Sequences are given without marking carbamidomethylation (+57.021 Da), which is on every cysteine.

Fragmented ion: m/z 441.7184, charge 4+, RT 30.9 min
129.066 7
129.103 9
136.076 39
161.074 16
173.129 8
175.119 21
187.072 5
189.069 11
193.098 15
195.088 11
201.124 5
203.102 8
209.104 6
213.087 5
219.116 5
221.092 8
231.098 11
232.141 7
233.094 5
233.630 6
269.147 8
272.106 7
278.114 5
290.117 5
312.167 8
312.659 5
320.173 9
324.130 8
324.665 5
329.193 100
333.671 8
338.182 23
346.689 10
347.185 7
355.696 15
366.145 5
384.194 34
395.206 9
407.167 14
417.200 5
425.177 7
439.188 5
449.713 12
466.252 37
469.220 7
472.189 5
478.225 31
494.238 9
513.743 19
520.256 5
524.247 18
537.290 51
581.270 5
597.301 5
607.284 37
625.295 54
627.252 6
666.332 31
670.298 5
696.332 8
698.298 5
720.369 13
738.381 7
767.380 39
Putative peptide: SLHGETIAGMTEAHPGR
How sure: 99%
Competing matches: none
Molecular formula: C73H118N24O25S | Theoretical neutral mass: 1762.8421 Da | Mass error: +1.4 ppm | Intensity explained: 79% | Backbone bonds with an ion: 15 of 16 | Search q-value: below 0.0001 | Source protein: Cobyrinic acid a,c-diamide synthase (Pden_0073, A1AY46) | Protein positions: 185-201 | Measured neutral mass: 1762.844 Da | Order not fixed by the main ion series: S1-L2
Fragment ions: 129.066 -> internal AG | 161.074 -> internal GM-CO | 173.129 -> a2 | 175.119 -> y1 | 187.072 -> internal GE | 189.069 -> internal GM | 195.088 -> internal HG | 201.124 -> b2 | 203.102 -> internal ET-CO | 209.104 -> internal AH | 213.087 -> internal ET-H2O | 231.098 -> internal ET | 232.141 -> y2 | 233.094 -> internal MT | 233.630 -> y4++ | 269.147 -> y5++ | 272.106 -> internal GMT-H2O | 290.117 -> internal GMT | 312.167 -> y3-NH3 | 320.173 -> b3-H2O | 324.130 -> internal HGE | 324.665 -> y6-H2O++ | 329.193 -> y3 | 333.671 -> y6++ | 338.182 -> b3 | 384.194 -> y7++ | 395.206 -> b4 | 425.177 -> internal HGET | 449.713 -> y8++ | 466.252 -> y4 | 469.220 -> y9-H2O++ | 478.225 -> y9++ | 513.743 -> y10++ | 524.247 -> b5 | 537.290 -> y5 | 597.301 -> a6 | 607.284 -> b6-H2O | 625.295 -> b6 | 666.332 -> y6 | 720.369 -> b7-H2O | 738.381 -> b7 | 767.380 -> y7

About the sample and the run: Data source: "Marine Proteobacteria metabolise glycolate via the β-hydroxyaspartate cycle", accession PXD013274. The biological material was derived from Paracoccus denitrificans PD1222. Mid-exponential cells in minimal medium with succinate or glycolate; SDS lysis with heat and sonication, TCEP reduction, iodoacetamide alkylation, SP3 cleanup, trypsin digestion, C18 desalting; LC-MS/MS on Q Exactive. Sample conditions: strain: PD1222; material: cells; time: mid-exponential phase; extract: SDS lysate, tryptic peptides (SP3). Digestion of the proteins employed trypsin. Data were collected on Q Exactive.